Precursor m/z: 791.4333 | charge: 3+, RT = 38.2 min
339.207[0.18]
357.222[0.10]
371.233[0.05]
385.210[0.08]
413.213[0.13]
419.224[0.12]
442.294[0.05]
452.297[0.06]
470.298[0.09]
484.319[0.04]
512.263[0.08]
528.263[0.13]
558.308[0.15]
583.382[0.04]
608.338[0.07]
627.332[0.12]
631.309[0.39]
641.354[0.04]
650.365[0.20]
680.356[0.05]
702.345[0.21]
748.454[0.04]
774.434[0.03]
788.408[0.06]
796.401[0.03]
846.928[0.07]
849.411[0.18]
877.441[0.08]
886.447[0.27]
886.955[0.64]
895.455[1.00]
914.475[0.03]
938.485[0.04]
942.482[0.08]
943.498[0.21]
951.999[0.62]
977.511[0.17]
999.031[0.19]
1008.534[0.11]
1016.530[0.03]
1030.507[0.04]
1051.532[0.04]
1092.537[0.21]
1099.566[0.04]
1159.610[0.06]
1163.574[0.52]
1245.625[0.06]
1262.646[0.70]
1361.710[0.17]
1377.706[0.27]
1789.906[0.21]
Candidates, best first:
#1 GVSLLLP[Oxidation]TDVVVADKFAPDANSK | 45%
Precursor neutral mass: 2371.278 Da
Marked peaks:
339.207[0.18] b4-H2O
357.222[0.10] n/a
371.233[0.05] n/a
385.210[0.08] int. VVAD
413.213[0.13] n/a
419.224[0.12] y4
442.294[0.05] n/a
452.297[0.06] n/a
470.298[0.09] b5
484.319[0.04] n/a
512.263[0.08] n/a
528.263[0.13] n/a
558.308[0.15] n/a
583.382[0.04] b6
608.338[0.07] n/a
627.332[0.12] n/a
631.309[0.39] y6
641.354[0.04] n/a
650.365[0.20] n/a
680.356[0.05] n/a
702.345[0.21] y7
748.454[0.04] n/a
774.434[0.03] n/a
788.408[0.06] y15²⁺
796.401[0.03] n/a
846.928[0.07] n/a
849.411[0.18] y8
877.441[0.08] n/a
886.447[0.27] y17-H2O²⁺
886.955[0.64] n/a
895.455[1.00] y17²⁺
914.475[0.03] n/a
938.485[0.04] n/a
942.482[0.08] n/a
943.498[0.21] n/a
951.999[0.62] y18²⁺
977.511[0.17] y9
999.031[0.19] n/a
1008.534[0.11] y19²⁺
1016.530[0.03] n/a
1030.507[0.04] n/a
1051.532[0.04] n/a
1092.537[0.21] y10
1099.566[0.04] n/a
1159.610[0.06] n/a
1163.574[0.52] y11
1245.625[0.06] y12-NH3
1262.646[0.70] y12
1361.710[0.17] y13
1377.706[0.27] n/a
1789.906[0.21] y17

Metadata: Origin (species): Arabidopsis thaliana. Thylakoids pelleted from leaf homogenate; plastoglobules released by sonication and floated on sucrose, lyophilized; SDS-PAGE, lanes cut into 7 or 9 slices, in-gel trypsin digestion; label-free nano-LC-MS/MS on Q Exactive. Recorded for this sample: strain: Col-0; time: 2.5 weeks growth; medium: soil, 16 hour photoperiod. For digestion, trypsin was used. Mass spectrometer used: Q Exactive.